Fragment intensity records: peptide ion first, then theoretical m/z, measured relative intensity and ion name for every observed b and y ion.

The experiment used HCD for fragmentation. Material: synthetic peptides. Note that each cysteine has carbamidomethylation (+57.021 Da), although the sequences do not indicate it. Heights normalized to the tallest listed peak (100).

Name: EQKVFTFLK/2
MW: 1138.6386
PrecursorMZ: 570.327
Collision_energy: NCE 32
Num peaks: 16
147.113 76 y1
258.108 16 b2
260.197 41 y2
386.203 2 b3
407.265 21 y3
441.776 21 y7^2
485.272 10 b4
505.805 4 y8^2
508.313 29 y4
632.340 3 b5
655.381 100 y5
733.388 3 b6
754.450 78 y6
880.456 5 b7
882.545 55 y7
993.540 3 b8

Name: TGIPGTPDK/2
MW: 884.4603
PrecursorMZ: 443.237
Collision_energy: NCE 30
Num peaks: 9
147.113 13 y1
159.076 14 b2
272.160 8 b3
307.661 35 y6^2
359.193 23 y3
460.240 3 y4
517.262 7 y5
614.314 100 y6
727.398 4 y7

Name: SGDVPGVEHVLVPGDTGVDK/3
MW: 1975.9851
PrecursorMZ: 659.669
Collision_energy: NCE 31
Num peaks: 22
145.061 15 b2
147.113 5 y1
260.088 100 b3
262.140 9 y2
359.156 10 b4
394.693 15 y8^2
418.230 3 y4
519.277 19 y5
618.833 3 y12^2
691.326 6 y7
761.399 6 y15^2
788.378 81 y8
809.925 85 y16^2
859.460 3 y17^2
887.447 12 y9
916.973 2 y18^2
945.484 2 y19^2
1000.531 20 y10
1090.553 2 b11
1099.599 7 y11
1189.621 4 b12
1236.658 5 y12

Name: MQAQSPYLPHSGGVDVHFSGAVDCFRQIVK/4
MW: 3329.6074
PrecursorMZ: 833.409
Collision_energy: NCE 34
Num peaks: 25
147.113 22 y1
244.166 6 y4^2
246.181 6 y2
260.106 100 b2
331.143 33 b3
475.766 7 y7^2
546.234 5 b5
763.893 12 y13^2
772.383 11 y21^3
804.734 16 y22^3
832.422 15 y14^2
881.956 14 y15^2
929.134 12 y25^3
950.524 16 y7
1046.026 11 y19^2
1065.551 14 y8
1089.542 28 y20^2
1133.539 8 b22^2
1158.071 12 y21^2
1164.619 9 y9
1206.598 61 y22^2
1292.678 13 y11
1379.710 21 y12
1526.778 14 y13
1762.906 6 y15

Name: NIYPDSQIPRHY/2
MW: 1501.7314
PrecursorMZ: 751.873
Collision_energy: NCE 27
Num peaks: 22
182.081 1 y1
228.134 48 b2
319.140 2 y2
391.198 24 b3
450.738 2 y7^2
475.241 2 y3
508.251 1 y8^2
556.778 39 y9^2
572.294 28 y4
638.309 56 y10^2
661.336 2 b11^2
685.378 5 y5
690.309 1 b6
694.852 2 y11^2
813.437 2 y6
818.368 1 b7
900.469 14 y7
931.452 5 b8
1015.496 7 y8
1112.548 100 y9
1184.606 1 b10
1275.612 22 y10

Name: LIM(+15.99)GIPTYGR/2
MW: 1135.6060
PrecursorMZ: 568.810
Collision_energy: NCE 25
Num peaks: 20
175.119 1 y1
227.175 13 b2
232.140 1 y2
297.156 1 y5^2
353.698 1 y6^2
374.211 13 b3
395.204 1 y3
431.232 20 b4
455.726 16 y8^2
496.251 1 y4
512.268 9 y9^2
544.316 17 b5
593.304 100 y5
641.369 1 b6
706.388 3 y6
742.417 1 b7
763.410 24 y7
905.480 1 b8
910.445 27 y8
1023.529 1 y9

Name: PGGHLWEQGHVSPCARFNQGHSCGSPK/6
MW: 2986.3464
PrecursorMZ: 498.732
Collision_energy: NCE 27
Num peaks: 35
147.113 14 y1
155.081 7 b2
175.085 12 b4^2
212.103 3 b3
231.627 7 b5^2
244.166 20 y2
318.145 13 y6^2
324.666 24 b6^2
349.162 73 b4
367.174 61 b10^3
386.674 12 y7^2
388.219 8 y4
389.188 6 b7^2
400.197 15 b11^3
415.185 5 y8^2
429.207 38 b12^3
453.217 7 b8^2
461.558 3 b13^3
462.246 26 b5
481.728 13 b9^2
548.250 17 y5
550.257 71 b10^2
568.256 100 y15^3
597.267 73 y16^3
599.791 5 b11^2
630.290 22 y17^3
635.282 33 y6
643.307 8 b12^2
648.325 5 b6
675.976 6 y18^3
677.652 6 b18^3
739.345 6 b20^3
851.880 12 y15^2
895.396 7 y16^2
962.448 5 b9

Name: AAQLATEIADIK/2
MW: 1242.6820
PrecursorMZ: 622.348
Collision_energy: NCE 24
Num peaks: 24
143.081 13 b2
147.113 10 y1
260.197 15 y2
271.140 69 b3
375.224 16 y3
384.224 37 b4
395.221 2 y7^2
430.740 1 y8^2
446.261 16 y4
455.261 35 b5
551.311 39 y10^2
556.309 8 b6
559.345 15 y5
586.830 5 y11^2
685.352 5 b7
688.388 22 y6
789.435 81 y7
798.436 6 b8
860.472 100 y8
869.473 6 b9
973.556 62 y9
984.500 5 b10
1097.584 2 b11
1101.615 7 y10

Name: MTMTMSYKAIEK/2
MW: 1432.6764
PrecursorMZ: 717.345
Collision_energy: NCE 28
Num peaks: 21
147.113 30 y1
233.095 69 b2
276.155 27 y2
364.136 12 b3
389.239 10 y3
460.277 14 y4
465.184 26 b4
485.257 10 y8^2
535.781 24 y9^2
588.372 10 y5
601.301 100 y10^2
651.825 73 y11^2
751.435 22 y6
838.467 85 y7
969.507 79 y8
1045.452 16 b9
1070.555 83 y9
1158.536 21 b10
1201.596 68 y10
1287.578 20 b11
1302.643 13 y11

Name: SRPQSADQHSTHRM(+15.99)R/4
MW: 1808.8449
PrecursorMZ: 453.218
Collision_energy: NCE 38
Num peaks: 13
175.119 20 y1
244.140 48 b2
278.646 20 b5^2
341.193 7 b3
402.201 31 y6^2
469.252 58 b4
470.730 26 y7^2
534.759 15 y8^2
556.284 42 b5
592.273 16 y9^2
627.321 10 b6
742.348 100 b7
870.406 25 b8